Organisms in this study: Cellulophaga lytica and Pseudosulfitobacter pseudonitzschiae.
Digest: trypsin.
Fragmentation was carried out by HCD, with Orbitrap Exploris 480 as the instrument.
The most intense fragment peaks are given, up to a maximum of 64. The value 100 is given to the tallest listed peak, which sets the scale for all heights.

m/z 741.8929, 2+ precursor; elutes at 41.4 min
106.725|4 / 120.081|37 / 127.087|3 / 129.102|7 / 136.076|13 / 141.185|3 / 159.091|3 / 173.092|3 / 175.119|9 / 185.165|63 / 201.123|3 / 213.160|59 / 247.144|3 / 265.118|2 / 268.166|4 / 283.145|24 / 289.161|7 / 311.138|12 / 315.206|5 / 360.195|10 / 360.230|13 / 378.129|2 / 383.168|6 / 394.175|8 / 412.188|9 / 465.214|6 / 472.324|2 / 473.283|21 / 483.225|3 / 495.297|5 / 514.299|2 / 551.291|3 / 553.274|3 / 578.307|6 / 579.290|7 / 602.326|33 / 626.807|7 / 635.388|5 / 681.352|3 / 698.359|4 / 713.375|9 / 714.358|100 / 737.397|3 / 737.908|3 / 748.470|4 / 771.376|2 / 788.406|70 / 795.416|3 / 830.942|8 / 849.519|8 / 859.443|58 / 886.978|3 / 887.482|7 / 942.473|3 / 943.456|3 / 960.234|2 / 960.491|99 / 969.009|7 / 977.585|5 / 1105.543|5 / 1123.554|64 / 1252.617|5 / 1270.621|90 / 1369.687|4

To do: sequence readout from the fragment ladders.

Since the precursor at m/z 741.8929 has charge 2+, its neutral mass is 1481.771 Da.

y ladder, read from the C-terminal end, beginning with water plus a proton (19.018):
y1 175.119: +156.101 = R
y2 289.161: +114.042 = N
y4 473.283: +184.122 = a gap consistent with A + L/I
y5 602.326: +129.043 = E
y6 788.406: +186.080 = W
y7 859.443: +71.037 = A
y8 960.491: +101.048 = T
y9 1123.554: +163.063 = Y
y10 1270.621: +147.067 = F
y11 1369.687: +99.066 = V
Going from the last y ion to the whole peptide (MH+): 113.09 = L/I

b series read N-terminus first; origin at a proton (1.007):
b2 213.160: +212.153 = a gap consistent with L/I + V
b3 360.230: +147.070 = F

Partial sequence: LVFYTAWE[gap 184.122]NR. Any L could be I.

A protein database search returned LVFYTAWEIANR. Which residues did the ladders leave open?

- IA: calculated 184.121, observed 184.122
Its calculated mass is 1481.767 Da, and the precursor gives 1481.771.

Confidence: very high, 99%
Fragment matches: 120.081 = immonium F, 136.076 = immonium Y, 159.091 = immonium W, 173.092 = internal TA, 175.119 = y(1)+, 185.165 = a(2)+, 213.160 = b(2)+, 247.144 = internal VF, 265.118 = internal YT, 283.145 = internal FY-CO, 289.161 = y(2)+, 311.138 = internal FY, 360.230 = b(3)+, 394.175 = internal FYT-H2O, 412.188 = internal FYT, 473.283 = y(4)+, 483.225 = internal FYTA, 553.274 = y(9)-H2O++, 602.326 = y(5)+, 626.807 = y(10)-H2O++, 771.376 = y(6)-NH3+, 788.406 = y(6)+, 859.443 = y(7)+, 942.473 = y(8)-H2O+, 943.456 = y(8)-NH3+, 960.491 = y(8)+, 1105.543 = y(9)-H2O+, 1123.554 = y(9)+, 1252.617 = y(10)-H2O+, 1270.621 = y(10)+, 1369.687 = y(11)+